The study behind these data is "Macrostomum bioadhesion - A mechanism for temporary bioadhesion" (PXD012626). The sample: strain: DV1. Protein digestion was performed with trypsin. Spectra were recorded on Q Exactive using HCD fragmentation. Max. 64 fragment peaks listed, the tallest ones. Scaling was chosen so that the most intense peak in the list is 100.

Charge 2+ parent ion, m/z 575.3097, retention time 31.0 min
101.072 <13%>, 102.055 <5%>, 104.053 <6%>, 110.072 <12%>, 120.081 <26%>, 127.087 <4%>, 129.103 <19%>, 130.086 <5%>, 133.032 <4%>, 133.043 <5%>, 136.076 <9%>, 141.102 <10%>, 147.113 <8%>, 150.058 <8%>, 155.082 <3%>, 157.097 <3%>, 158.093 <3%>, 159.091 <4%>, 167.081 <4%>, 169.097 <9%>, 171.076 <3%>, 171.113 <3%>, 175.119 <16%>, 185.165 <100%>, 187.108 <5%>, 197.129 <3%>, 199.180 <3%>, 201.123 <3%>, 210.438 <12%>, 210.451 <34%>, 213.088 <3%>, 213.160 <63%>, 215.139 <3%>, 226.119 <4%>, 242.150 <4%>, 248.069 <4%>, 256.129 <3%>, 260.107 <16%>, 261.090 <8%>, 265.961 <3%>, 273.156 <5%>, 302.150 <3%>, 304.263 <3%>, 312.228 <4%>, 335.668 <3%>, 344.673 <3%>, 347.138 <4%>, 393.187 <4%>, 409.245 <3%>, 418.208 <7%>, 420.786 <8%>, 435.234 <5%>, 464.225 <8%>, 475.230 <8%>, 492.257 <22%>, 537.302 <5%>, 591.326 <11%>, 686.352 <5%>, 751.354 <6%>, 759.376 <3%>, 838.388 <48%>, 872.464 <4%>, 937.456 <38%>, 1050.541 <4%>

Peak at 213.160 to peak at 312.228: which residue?
The interval measures 99.068 and matches valine (V), residue mass 99.068.

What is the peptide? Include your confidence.
1. VLVSC(cam)VGPYR (almost certain, 99%)

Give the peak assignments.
[(175.119, "y1"), (435.234, "y3"), (492.257, "y4"), (591.326, "y5"), (751.354, "y6"), (838.388, "y7"), (937.456, "y8"), (1050.541, "y9"), (213.160, "b2"), (312.228, "b3"), (158.093, "y1-NH3"), (418.208, "y3-NH3"), (475.230, "y4-NH3"), (185.165, "a2"), (127.087, "internal GP-CO"), (129.103, "internal VG-CO"), (155.082, "internal GP"), (157.097, "internal VG"), (169.097, "internal VS-H2O"), (187.108, "internal VS"), (248.069, "internal SC(cam)"), (260.107, "internal C(cam)V"), (347.138, "internal VSC(cam)"), (133.043, "imm. C(cam)"), (136.076, "imm. Y")]

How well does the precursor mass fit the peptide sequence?
m/z calculated: 575.3079. Resulting error: +3.2 ppm.

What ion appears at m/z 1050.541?
m/z 1050.541 represents y9, namely the last 9 residues (LVSCVGPYR), charge 1+.

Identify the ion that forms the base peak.
You are looking at a2 at m/z 185.165, which corresponds to the first 2 residues (VL), charge 1+, minus CO.